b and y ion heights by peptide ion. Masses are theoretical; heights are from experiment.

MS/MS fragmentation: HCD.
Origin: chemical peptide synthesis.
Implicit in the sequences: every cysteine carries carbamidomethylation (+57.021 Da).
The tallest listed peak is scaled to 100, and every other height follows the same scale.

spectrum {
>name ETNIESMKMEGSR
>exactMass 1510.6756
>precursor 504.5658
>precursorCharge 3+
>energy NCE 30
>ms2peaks
527.7365|100 y9++
579.2555|61 y5+
463.2151|60 y8++
448.2150|31 y4+
584.2784|31 y10++
641.2999|30 y11++
707.3505|28 y6+
319.1725|26 y3+
354.1789|23 y6++
1054.4656|14 y9+
419.6991|13 y7++
925.4230|13 y8+
691.8238|10 y12++
838.3910|9 y7+
175.1190|5 y1+
231.0975|5 b2+
345.1405|2 b3+
1064.4751|1 b9+
}

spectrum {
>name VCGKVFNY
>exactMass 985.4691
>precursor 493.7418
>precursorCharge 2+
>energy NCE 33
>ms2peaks
182.0812|100 y1+
727.3774|66 y6+
445.2228|65 b4+
887.4080|52 y7+
260.1064|40 b2+
296.1241|20 y2+
544.2912|20 b5+
691.3596|15 b6+
443.1925|11 y3+
805.4025|11 b7+
444.2076|8 y7++
317.1278|7 b3+
670.3559|7 y5+
}

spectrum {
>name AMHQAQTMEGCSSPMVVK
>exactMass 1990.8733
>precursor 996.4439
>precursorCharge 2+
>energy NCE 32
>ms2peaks
340.1438|100 b3+
573.3429|70 y5+
468.2024|59 b4+
539.2395|44 b5+
1524.6855|37 y14+
246.1812|35 y2+
895.4052|32 y16++
1325.5898|31 y12+
667.2980|28 b6+
964.4590|28 y9+
147.1128|25 y1+
1028.4288|19 b9+
345.2496|18 y3+
1093.5016|17 y10+
1224.5421|17 y11+
660.3749|16 y6+
768.3458|16 b7+
899.3862|14 b8+
1453.6484|14 y13+
1419.5449|12 b13+
1652.7440|11 y15+
1085.4503|10 b10+
747.4069|9 y7+
907.4376|6 y8+
1245.4810|6 b11+
1647.6382|6 b15+
476.2901|5 y4+
543.2288|5 b10++
710.2761|4 b13++
1332.5129|4 b12+
1746.7067|3 b16+
}

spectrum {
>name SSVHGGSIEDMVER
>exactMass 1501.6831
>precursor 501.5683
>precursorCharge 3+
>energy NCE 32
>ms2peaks
649.2974|100 y5+
403.2299|66 y3+
612.2736|57 b7+
534.2704|54 y4+
778.3400|46 y6+
304.1616|35 y2+
969.4272|23 b10+
175.1190|22 y1+
725.3577|22 b8+
411.1987|14 b4+
525.2416|11 b6+
854.4003|8 b9+
267.6389|4 y4++
468.2201|4 b5+
485.2173|4 b10++
1100.4677|3 b11+
175.0713|2 b2+
427.7038|2 b9++
615.2826|2 y11++
202.1186|1 y3++
363.1825|1 b8++
1092.4990|1 y10+
}

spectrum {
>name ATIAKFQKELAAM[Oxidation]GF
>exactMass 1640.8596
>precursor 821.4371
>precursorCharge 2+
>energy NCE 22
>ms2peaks
710.3868|100 b13++
370.1431|51 y3+
738.8976|47 b14++
441.1802|40 y4+
1157.5659|40 y10+
357.2133|36 b4+
512.2173|36 y5+
1201.6940|36 b11+
1130.6569|31 b10+
1272.7311|31 b12+
678.8527|27 y12++
760.4352|24 b7+
882.4390|20 y8+
735.3947|18 y13++
625.3014|16 y6+
632.3766|16 b6+
1010.4976|16 y9+
485.3082|13 b5+
636.8691|13 b12++
888.5302|13 b8+
286.1761|11 b3+
643.3341|11 y11++
754.3440|11 y7+
1017.5728|11 b9+
1285.6609|11 y11+
173.0921|4 b2+
785.9185|4 y14++
1356.6980|4 y12+
601.3506|2 b11++
}

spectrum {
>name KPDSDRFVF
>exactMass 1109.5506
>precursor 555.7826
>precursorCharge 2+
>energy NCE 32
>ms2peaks
982.4629|100 y8+
885.4101|30 y7+
770.3832|25 y6+
491.7351|14 y8++
568.3242|8 y4+
473.2431|7 b8++
226.1550|6 b2+
166.0863|5 y1+
341.1819|2 b3+
423.7089|2 b7++
683.3511|2 y5+
265.1547|1 y2+
350.1747|1 b6++
945.4789|1 b8+
}

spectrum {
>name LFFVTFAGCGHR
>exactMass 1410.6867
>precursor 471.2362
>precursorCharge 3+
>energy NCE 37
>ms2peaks
657.2886|100 y6+
905.4047|88 y8+
586.2515|82 y5+
804.3570|59 y7+
175.1190|46 y1+
261.1598|30 b2+
369.1993|18 y3+
1004.4731|17 y9+
529.2300|11 y4+
329.1479|8 y6++
312.1779|7 y2+
453.2060|6 y8++
402.6821|5 y7++
408.2282|4 b3+
265.1186|3 y4++
293.6294|3 y5++
}

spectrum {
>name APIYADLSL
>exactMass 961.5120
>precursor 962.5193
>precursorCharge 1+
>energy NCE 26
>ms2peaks
631.3086|100 b6+
744.3926|98 b7+
445.2445|59 b4+
831.4247|53 b8+
516.2817|44 b5+
681.3454|27 y6+
282.1812|26 b3+
169.0972|10 b2+
891.4822|6 y8+
219.1339|4 y2+
518.2820|3 y5+
}

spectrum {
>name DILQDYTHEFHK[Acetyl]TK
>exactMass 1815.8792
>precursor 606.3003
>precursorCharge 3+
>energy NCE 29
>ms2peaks
794.8914|100 y12++
674.3200|41 y10++
738.3493|36 y11++
229.1183|30 b2+
616.8066|13 y9++
702.3933|8 y5+
418.2660|7 y3+
831.4359|7 y6+
968.4948|7 y7+
484.7511|6 y7++
248.1605|5 y2+
535.2749|5 y8++
555.3250|5 y4+
1069.5425|5 y8+
147.1128|4 y1+
342.2024|4 b3+
1347.6328|3 y10+
1232.6058|2 y9+
}

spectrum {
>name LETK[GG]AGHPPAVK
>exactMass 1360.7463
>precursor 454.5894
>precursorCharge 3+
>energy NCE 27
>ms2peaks
560.3171|100 y10++
511.3239|47 y5+
624.8384|40 y11++
243.1339|29 b2+
509.7932|17 y9++
776.4413|16 y8+
256.1656|12 y5++
147.1128|11 y1+
414.2711|8 y4+
705.4042|8 y7+
851.4370|5 b7+
388.7243|4 y8++
246.1812|3 y2+
426.2221|3 b7++
558.7935|3 b10++
324.6950|2 y6++
353.2057|2 y7++
608.3276|2 b11++
648.3828|2 y6+
657.3566|1 b5+
}

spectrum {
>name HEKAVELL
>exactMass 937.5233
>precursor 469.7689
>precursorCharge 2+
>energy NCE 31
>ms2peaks
694.3519|100 b6+
404.2216|66 b7++
132.1019|53 y1+
267.1088|53 b2+
245.1860|49 y2+
565.3093|42 b5+
347.6796|33 b6++
807.4359|30 b7+
466.2408|28 b4+
395.2037|19 b3+
283.1583|15 b5++
801.4716|6 y7+
672.4291|4 y6+
}